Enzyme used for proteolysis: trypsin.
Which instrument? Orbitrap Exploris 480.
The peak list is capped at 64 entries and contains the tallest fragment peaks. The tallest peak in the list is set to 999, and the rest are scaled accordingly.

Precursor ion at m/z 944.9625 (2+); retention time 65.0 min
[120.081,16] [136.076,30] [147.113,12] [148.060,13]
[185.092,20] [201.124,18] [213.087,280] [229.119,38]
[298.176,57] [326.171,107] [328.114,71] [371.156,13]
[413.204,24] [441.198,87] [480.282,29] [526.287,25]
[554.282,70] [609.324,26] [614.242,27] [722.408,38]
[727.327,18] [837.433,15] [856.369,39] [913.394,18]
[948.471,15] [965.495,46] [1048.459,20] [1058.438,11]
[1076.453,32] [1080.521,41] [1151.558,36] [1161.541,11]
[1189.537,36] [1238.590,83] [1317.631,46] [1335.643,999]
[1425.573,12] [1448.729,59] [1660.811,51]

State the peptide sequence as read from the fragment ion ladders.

The precursor, m/z 944.9625 with charge state 2+, has neutral mass 1887.910 Da.

y ladder from the C-terminus, baseline water + proton = 19.018:
y1 147.113: +128.095 = K
y? 480.282: +333.169 = a gap, not read here
y? 609.324: +129.042 = E
y? 722.408: +113.084 = L/I
y? 837.433: +115.025 = D
y? 965.495: +128.062 = Q
y? 1080.521: +115.026 = D
y? 1151.558: +71.037 = A
y? 1238.590: +87.032 = S
y? 1335.643: +97.053 = P
y? 1448.729: +113.086 = L/I
y? 1660.811: +212.082 = a gap that could be D + P
Gap from the last y ion to MH+: 228.11 = a gap that could be D + L/I, or E + V, or M + P

The b series goes from the N-terminus, and its starting value is a proton (1.007):
b2 229.119: +228.112 = a gap that could be D + L/I, or E + V, or M + P
b3 326.171: +97.052 = P
b4 441.198: +115.027 = D
b5 554.282: +113.084 = L/I

Sequence with mass gaps: <228.112>PDLPSADQDLE<333.169>K. L stands for leucine or isoleucine, which have the same mass.

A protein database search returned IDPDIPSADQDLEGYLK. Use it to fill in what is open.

ID accounts for the 228.112 gap (calc. 228.111).
GYL accounts for the 333.169 gap (calc. 333.169).
The peptide's calculated mass is 1887.910 Da.

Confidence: almost certain
Fragment matches:
147.113: y(1)
480.282: y(4)
609.324: y(5)
722.408: y(6)
837.433: y(7)
965.495: y(8)
1080.521: y(9)
1151.558: y(10)
1238.590: y(11)
1335.643: y(12)
1448.729: y(13)
1660.811: y(15)
229.119: b(2)
326.171: b(3)
441.198: b(4)
554.282: b(5)
948.471: y(8)-NH3
1317.631: y(12)-H2O
201.124: a(2)
298.176: a(3)
413.204: a(4)
526.287: a(5)
185.092: internal-PS
213.087: internal-DP
328.114: internal-DPD
371.156: internal-PSAD
614.242: internal-PSADQD
136.076: immonium Y